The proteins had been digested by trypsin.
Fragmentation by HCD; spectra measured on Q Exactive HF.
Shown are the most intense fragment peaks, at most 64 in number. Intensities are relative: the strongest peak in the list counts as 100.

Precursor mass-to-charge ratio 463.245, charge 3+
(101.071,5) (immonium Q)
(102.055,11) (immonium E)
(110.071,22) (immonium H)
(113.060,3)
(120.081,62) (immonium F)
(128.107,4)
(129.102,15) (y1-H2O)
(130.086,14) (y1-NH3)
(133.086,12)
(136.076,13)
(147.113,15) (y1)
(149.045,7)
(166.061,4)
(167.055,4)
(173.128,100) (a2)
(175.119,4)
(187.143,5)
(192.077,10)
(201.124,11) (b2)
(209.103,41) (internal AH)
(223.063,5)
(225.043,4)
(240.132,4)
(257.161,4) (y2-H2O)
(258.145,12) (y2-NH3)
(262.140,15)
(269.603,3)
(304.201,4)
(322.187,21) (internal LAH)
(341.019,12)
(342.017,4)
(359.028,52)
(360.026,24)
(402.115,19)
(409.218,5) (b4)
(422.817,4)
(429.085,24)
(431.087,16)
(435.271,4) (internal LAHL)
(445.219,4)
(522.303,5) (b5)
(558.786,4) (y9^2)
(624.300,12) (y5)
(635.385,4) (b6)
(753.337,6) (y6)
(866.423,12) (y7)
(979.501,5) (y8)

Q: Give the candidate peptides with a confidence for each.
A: SLAHLLEDSFQK
Match probability: 99%

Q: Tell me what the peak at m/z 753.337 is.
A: It is y6 at m/z 753.337: the last 6 residues (EDSFQK), charge 1+.